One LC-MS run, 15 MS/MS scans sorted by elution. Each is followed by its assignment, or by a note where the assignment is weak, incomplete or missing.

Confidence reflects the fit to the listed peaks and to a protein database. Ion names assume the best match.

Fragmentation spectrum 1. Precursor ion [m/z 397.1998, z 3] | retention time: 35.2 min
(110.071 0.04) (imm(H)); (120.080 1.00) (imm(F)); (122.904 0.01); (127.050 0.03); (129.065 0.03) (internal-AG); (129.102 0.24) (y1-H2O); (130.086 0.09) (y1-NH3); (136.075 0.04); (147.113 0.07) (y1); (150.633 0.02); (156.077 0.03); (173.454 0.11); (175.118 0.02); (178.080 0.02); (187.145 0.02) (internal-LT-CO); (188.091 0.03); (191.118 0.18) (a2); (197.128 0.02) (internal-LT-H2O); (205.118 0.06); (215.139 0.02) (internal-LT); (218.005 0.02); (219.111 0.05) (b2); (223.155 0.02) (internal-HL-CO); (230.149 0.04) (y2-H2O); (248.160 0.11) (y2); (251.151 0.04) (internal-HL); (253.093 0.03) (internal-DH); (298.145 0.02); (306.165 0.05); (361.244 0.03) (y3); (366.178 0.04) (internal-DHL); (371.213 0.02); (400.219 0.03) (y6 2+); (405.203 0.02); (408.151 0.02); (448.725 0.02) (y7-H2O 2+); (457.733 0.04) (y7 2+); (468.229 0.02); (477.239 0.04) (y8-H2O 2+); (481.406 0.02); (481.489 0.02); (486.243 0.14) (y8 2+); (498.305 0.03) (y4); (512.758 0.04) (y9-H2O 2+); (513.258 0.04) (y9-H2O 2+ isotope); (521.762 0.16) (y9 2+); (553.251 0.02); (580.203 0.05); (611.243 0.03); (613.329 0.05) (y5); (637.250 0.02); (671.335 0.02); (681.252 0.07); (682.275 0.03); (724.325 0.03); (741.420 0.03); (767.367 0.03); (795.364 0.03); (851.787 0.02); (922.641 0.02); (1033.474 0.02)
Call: FAGDK[Carboxymethyl]DHLTK
Assignment confidence: 70%
Alternative assignments: none of these (confidence 30%)
Neutral mass: 1188.578 Da

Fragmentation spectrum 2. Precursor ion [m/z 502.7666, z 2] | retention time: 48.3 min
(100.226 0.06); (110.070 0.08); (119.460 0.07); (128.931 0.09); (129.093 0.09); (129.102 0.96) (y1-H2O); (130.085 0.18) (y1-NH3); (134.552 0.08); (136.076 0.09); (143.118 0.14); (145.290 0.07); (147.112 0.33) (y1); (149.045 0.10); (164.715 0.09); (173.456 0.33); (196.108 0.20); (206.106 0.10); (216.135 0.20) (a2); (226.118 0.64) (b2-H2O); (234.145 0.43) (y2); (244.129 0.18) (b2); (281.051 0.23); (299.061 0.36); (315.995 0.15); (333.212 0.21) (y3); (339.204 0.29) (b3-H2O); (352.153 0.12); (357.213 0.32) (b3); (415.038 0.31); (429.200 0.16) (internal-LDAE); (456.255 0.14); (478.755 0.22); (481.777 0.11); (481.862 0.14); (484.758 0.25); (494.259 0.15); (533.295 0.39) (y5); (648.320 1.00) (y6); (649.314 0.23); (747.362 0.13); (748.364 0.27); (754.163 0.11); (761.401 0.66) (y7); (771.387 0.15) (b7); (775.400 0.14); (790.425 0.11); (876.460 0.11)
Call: [Formyl]-SKLDAEVSK
Assignment confidence: 80%
Alternative assignments: S[Formyl]KLDAEVSK (confidence 10%)
Too few site-determining ions to place the modification firmly.
Neutral mass: 1003.519 Da

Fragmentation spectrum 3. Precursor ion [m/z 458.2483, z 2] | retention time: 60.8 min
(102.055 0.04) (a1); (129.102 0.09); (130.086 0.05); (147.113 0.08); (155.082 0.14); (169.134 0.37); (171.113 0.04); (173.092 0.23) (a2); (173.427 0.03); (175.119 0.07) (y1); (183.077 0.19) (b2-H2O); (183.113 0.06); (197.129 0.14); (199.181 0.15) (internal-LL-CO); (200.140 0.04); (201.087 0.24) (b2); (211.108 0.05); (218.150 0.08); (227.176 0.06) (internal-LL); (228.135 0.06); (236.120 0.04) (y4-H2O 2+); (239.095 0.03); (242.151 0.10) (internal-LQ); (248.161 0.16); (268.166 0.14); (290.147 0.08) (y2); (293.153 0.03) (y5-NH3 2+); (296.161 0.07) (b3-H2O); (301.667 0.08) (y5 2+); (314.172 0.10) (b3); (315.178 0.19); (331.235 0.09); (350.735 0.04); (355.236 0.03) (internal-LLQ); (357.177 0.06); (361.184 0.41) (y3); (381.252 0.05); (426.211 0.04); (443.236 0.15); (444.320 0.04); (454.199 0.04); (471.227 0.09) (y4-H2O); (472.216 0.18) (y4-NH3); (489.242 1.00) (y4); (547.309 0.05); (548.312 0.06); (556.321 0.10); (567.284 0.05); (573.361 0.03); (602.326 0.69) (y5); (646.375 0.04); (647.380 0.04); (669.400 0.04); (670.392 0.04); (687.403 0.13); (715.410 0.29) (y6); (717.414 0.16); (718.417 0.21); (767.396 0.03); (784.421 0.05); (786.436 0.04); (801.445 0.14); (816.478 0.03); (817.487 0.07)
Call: EALLQAS[Formyl]R
Assignment confidence: 90%
Alternative assignments: none
Neutral mass: 914.482 Da; Residues the ladder does not order: E1-A2

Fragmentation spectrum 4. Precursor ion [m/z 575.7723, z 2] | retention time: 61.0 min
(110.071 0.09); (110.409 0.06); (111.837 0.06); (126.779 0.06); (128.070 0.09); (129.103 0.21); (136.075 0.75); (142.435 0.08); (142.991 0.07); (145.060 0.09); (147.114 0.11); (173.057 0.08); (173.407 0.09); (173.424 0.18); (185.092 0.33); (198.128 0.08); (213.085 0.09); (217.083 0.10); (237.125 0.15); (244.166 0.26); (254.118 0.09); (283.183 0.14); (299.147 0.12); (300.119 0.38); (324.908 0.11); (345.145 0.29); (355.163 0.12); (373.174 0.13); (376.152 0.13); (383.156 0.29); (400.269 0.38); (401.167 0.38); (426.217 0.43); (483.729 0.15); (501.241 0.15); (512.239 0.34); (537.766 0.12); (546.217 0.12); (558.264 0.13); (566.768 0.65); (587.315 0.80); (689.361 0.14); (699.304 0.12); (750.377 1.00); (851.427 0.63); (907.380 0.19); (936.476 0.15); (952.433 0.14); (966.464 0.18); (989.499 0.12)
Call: unidentified
Neutral mass: 1149.530 Da

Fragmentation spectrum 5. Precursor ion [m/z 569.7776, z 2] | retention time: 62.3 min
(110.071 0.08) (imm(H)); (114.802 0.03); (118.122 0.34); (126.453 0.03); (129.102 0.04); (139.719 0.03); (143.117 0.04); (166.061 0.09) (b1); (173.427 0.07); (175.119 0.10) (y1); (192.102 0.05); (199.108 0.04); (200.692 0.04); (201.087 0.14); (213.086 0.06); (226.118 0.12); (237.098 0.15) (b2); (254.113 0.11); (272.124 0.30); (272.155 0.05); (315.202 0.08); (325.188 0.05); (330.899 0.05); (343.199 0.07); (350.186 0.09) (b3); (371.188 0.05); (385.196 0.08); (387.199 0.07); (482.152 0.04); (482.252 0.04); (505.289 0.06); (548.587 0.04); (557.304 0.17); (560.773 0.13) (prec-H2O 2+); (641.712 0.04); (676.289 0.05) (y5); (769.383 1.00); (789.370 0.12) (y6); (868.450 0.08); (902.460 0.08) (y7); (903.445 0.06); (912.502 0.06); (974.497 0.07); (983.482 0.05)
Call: [Formyl]-HALLEEENR
Assignment confidence: 85%
Alternative assignments: none of these (confidence 15%)
Neutral mass: 1137.541 Da; Residues the ladder does not order: E5-N8

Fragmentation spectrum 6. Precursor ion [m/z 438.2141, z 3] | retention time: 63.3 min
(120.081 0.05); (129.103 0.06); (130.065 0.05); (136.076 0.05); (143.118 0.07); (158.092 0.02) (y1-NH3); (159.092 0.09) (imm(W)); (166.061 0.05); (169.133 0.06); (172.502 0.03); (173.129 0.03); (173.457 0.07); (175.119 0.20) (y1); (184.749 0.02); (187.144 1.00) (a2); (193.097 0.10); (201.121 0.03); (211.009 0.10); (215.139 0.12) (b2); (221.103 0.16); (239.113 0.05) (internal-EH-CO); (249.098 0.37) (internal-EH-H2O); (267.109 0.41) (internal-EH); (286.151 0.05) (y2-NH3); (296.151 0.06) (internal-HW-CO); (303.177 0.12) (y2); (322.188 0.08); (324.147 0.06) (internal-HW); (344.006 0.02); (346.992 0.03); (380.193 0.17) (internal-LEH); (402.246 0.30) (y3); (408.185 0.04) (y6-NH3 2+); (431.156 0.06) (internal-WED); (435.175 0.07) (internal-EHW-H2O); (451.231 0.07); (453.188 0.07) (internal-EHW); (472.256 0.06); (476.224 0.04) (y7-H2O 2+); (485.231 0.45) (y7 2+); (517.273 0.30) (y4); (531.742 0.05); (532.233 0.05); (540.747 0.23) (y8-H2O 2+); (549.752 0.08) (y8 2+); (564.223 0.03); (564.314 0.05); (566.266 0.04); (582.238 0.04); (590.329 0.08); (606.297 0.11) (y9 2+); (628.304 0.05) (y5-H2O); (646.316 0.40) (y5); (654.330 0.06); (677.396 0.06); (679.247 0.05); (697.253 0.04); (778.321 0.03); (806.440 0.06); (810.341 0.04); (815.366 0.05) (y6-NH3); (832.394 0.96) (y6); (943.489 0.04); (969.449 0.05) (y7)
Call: TLEHWEDVQR
Assignment confidence: 99%
Alternative assignments: none
Neutral mass: 1311.620 Da; Residues the ladder does not order: none

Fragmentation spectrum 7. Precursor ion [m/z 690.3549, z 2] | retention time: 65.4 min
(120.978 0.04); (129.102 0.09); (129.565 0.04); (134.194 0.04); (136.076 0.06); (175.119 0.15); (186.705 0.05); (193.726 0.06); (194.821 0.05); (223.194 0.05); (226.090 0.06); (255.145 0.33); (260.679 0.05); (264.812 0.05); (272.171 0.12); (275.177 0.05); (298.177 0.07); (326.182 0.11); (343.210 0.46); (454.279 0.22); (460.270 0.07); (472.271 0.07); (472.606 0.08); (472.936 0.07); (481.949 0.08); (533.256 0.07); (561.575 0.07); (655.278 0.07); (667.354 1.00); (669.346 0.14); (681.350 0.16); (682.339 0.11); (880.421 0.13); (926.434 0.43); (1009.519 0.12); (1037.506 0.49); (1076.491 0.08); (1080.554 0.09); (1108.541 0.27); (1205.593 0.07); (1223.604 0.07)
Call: no confident match
Neutral mass: 1378.695 Da

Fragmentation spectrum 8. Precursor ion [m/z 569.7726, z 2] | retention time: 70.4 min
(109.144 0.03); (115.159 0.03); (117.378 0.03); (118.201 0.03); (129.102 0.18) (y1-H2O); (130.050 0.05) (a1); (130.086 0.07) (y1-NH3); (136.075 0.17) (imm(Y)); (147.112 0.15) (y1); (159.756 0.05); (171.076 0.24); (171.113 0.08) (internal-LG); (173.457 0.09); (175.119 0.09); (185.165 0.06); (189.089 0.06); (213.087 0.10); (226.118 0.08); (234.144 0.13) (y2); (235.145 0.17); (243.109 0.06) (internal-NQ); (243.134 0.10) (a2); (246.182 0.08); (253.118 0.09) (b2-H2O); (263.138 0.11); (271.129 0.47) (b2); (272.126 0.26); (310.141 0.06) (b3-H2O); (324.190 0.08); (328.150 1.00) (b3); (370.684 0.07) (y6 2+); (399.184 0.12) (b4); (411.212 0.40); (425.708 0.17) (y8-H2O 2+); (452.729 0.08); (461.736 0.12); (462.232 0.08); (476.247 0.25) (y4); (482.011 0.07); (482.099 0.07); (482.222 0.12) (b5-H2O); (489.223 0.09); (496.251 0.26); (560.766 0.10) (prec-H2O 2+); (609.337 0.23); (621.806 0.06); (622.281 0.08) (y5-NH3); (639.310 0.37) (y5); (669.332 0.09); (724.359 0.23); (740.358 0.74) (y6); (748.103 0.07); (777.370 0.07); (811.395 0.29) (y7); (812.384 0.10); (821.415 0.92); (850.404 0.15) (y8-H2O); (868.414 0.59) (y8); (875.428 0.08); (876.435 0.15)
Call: [Formyl]-ELGATYNQSK
Assignment confidence: 85%
Alternative assignments: none of these (confidence 15%)
Neutral mass: 1137.531 Da; Residues the ladder does not order: E1-L2, N7-Q8

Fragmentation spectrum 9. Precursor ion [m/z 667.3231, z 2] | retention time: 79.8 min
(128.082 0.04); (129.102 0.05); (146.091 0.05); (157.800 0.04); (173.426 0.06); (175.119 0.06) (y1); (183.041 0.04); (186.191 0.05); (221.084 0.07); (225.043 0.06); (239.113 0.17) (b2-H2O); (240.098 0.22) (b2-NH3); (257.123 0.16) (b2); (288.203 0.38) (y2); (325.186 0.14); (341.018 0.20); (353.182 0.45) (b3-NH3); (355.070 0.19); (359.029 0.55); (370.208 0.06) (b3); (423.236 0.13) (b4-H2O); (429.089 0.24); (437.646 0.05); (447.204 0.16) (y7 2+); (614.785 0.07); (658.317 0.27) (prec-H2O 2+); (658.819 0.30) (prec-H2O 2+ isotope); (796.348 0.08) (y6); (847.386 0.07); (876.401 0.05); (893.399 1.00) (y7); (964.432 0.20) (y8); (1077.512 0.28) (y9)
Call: QQLAPYS[Formyl]DDLR
Assignment confidence: 85%
Alternative assignments: none of these (confidence 15%)
Neutral mass: 1332.632 Da; Residues the ladder does not order: Y6-D9

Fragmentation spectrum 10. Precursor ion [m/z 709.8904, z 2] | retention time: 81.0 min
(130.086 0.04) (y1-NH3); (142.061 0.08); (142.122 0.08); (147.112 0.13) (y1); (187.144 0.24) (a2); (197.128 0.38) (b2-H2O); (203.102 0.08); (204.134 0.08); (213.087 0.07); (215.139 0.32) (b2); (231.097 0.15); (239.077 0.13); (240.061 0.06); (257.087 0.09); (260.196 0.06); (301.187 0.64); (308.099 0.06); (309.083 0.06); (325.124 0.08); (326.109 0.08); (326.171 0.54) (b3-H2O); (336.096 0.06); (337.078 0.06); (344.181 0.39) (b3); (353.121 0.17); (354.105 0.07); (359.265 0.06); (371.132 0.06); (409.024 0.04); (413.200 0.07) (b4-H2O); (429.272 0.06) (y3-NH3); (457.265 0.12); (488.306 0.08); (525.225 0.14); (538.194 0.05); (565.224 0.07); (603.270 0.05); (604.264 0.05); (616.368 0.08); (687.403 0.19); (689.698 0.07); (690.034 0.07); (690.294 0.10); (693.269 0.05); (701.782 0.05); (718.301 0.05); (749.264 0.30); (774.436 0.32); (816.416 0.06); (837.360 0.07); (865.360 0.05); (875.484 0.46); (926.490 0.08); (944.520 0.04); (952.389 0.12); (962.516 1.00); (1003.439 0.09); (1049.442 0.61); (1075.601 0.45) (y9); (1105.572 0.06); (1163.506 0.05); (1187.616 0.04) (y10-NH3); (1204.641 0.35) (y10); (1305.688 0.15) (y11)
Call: ITESSIVENLK[Carboxymethyl]K
Assignment confidence: 35%
Alternative assignments: LTELKRQC[Carboxymethyl]LEK (confidence 5%); none of these (confidence 60%)
More than one sequence is compatible with the scan.
Neutral mass: 1417.766 Da

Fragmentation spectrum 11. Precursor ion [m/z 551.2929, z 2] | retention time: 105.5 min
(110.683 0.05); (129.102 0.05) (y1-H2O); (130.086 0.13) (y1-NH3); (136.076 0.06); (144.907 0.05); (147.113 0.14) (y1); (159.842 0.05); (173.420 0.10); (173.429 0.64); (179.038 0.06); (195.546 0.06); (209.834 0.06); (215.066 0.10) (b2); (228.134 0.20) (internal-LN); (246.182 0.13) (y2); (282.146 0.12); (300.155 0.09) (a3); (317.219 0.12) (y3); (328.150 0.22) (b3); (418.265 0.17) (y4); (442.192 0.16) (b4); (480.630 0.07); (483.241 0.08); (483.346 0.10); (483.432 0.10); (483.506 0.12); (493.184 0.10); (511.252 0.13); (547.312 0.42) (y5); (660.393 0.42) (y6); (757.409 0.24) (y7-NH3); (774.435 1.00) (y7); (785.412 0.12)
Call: [Formyl]-DALNIETAVK
Assignment confidence: 90%
Alternative assignments: none
Neutral mass: 1100.571 Da; Residues the ladder does not order: D1-A2

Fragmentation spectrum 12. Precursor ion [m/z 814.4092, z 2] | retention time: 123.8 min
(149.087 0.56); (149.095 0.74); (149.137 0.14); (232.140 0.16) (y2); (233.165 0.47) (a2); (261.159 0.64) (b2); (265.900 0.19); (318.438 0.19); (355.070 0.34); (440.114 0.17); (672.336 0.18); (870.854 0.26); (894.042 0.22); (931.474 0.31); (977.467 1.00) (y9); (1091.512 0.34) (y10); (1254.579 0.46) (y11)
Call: LFIYNPS[Formyl]SGEFLGR
Assignment confidence: 20%
Alternative assignments: LFIYNPSS[Formyl]GEFLGR (confidence 20%); none of these (confidence 60%)
Too few site-determining ions to place the modification firmly.
Neutral mass: 1626.804 Da

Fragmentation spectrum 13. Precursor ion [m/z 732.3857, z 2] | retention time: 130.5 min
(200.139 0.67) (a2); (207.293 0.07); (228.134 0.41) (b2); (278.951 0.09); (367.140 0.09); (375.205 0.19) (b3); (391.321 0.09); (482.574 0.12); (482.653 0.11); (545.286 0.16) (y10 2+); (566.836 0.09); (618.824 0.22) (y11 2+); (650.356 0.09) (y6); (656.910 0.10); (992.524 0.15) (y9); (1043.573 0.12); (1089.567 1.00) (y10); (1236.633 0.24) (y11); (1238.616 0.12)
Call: NIFPS[Formyl]NLVSAAFR
Assignment confidence: 35%
Alternative assignments: none of these (confidence 65%)
Neutral mass: 1462.757 Da

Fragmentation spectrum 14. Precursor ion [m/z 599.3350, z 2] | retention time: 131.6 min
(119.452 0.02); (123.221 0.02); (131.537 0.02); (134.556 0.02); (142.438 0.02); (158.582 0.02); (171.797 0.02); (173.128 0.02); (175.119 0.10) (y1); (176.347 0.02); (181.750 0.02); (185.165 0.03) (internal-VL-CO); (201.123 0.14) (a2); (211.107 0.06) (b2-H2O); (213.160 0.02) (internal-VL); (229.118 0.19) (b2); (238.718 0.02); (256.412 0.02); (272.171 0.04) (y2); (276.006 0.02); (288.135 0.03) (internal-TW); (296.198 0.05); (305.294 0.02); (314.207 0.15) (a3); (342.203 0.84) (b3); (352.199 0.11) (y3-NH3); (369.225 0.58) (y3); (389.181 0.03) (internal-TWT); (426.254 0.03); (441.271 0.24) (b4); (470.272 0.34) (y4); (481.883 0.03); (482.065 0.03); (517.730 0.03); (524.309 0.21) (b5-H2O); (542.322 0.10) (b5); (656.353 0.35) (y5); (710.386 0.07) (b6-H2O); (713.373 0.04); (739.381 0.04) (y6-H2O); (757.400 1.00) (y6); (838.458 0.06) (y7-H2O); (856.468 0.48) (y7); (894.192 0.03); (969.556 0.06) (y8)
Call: [Formyl]-TVLVTWTPPR
Assignment confidence: 90%
Alternative assignments: none
Neutral mass: 1196.655 Da; Residues the ladder does not order: T1-V2

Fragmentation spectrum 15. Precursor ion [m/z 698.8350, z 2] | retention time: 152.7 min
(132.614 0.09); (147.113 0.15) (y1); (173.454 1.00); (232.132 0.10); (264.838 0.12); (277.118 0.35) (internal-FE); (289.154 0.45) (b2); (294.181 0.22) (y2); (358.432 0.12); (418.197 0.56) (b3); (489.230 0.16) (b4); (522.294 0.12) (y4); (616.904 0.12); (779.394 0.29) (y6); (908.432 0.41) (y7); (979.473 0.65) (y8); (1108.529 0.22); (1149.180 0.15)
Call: [Formyl]-LFEAEEQDLFK
Assignment confidence: 90%
Alternative assignments: none
Neutral mass: 1395.655 Da; Residues the ladder does not order: L1-F2, E6-Q7, D8-L9

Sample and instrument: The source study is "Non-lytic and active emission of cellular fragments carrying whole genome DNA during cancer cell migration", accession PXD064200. Organism(s): Mus musculus. Proteolytic enzyme: trypsin. Measured on Orbitrap Fusion.